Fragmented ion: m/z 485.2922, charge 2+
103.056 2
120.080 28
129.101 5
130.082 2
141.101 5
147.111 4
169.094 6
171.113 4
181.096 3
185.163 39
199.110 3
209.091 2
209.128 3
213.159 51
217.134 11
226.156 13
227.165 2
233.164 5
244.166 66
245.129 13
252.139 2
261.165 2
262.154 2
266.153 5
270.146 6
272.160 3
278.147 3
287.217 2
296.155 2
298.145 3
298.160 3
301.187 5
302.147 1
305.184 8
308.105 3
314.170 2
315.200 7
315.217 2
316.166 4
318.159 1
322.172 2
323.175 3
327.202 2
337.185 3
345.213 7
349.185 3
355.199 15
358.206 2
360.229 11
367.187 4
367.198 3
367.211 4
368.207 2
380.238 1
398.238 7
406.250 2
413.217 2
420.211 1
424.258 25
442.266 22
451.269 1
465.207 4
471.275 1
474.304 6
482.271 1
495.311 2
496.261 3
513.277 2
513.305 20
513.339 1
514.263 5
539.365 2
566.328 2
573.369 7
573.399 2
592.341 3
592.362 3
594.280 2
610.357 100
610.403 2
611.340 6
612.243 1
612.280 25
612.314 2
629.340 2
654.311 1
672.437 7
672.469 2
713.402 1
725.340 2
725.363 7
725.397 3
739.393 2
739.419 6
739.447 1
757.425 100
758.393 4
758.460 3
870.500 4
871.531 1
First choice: VIFPAPTPK (confident)
Modified residues: none | Chemical formula: C48H76N10O11 | Mass error: +0.4 ppm | Backbone bonds with an ion: 8 of 8 | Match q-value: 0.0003 | Organism: Mus musculus | Neutral mass: 968.570 Da | Order not shown by the fragments: none
Peak annotations: 120.08 imm. F, 129.10 y1-H2O, 147.11 y1, 171.11 internal PT-CO, 181.10 internal PT-H2O, 185.16 a2, 199.11 internal PT, 213.16 b2, 217.13 internal FP-CO, 226.16 y2-H2O, 244.17 y2, 245.13 internal FP, 270.15 internal APT, 316.17 internal FPA, 327.20 y3-H2O, 345.21 y3, 360.23 b3, 367.20 internal PAPT, 413.22 internal FPAP, 424.26 y4-H2O, 442.27 y4, 513.31 y5, 592.34 y6-H2O, 610.36 y6, 739.42 y7-H2O, 757.43 y7, 870.50 y8

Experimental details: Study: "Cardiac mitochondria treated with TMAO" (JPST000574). Organism(s): Mus musculus. Sample conditions: run type: fraction series; material: cardiac mitochondria; extract: SDS-PAGE in-gel tryptic digest. Digestion was done with trypsin. These spectra were measured on TripleTOF 5600.